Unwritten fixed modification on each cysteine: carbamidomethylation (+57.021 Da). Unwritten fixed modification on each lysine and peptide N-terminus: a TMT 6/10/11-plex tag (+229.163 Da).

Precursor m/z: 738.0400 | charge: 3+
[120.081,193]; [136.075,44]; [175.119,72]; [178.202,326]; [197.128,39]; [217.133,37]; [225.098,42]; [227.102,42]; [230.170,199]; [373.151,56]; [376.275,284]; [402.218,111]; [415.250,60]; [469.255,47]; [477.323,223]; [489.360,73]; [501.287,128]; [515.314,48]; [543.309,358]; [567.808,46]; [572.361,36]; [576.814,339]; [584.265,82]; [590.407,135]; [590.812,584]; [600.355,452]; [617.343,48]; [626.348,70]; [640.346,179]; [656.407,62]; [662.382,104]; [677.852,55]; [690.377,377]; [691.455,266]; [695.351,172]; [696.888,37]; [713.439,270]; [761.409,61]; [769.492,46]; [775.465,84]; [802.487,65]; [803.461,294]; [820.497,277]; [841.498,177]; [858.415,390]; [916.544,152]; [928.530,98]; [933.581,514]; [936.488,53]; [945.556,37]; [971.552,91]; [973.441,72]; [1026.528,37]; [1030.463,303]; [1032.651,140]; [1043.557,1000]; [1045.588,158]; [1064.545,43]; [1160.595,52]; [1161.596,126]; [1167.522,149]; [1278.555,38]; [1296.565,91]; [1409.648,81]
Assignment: GQQFILEHGDYPEFFR 99%
Modifications: only the fixed ones
Chemical formula: C101[13C]4H147N24[15N]O28
Error: +1.3 ppm
Share of listed intensity explained: 35%
Cleavages seen: 12 of 15
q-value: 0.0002
Source protein: Gamma-crystallin N (Crygn, Q8VHL5)
Location: 59-74
Stretches of unproven order: G1-Q2, P12-E13
Fragment matches: imm(F) at 120.081, imm(Y) at 136.075, y1 at 175.119, cleaved tag at 230.170, b2 at 415.250, y3 at 469.255, a3 at 515.314, b3 at 543.309, y9^2 at 584.265, a4 at 662.382, b10^2 at 677.852, b4 at 690.377, y5 at 695.351, a5 at 775.465, b5 at 803.461, y6 at 858.415, b6 at 916.544, y7 at 973.441, y8 at 1030.463, b7 at 1045.588, y9 at 1167.522, y10-18 at 1278.555, y10 at 1296.565, y11 at 1409.648
Looks chimeric with: GDVVLQSDHVIETLTK (3+), giving y1 at 376.275, b2 at 402.218, y2 at 477.323, b3 at 501.287, y3 at 590.407, b4 at 600.355, y4 at 691.455, b5 at 713.439, y5 at 820.497, b6 at 841.498, b7 at 928.530, y6 at 933.581, y7 at 1032.651, b8 at 1043.557

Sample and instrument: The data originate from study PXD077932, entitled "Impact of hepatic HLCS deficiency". The specimen is from Mus musculus. Digested with trypsin. Fragmentation by HCD; spectra measured on Orbitrap Fusion Lumos.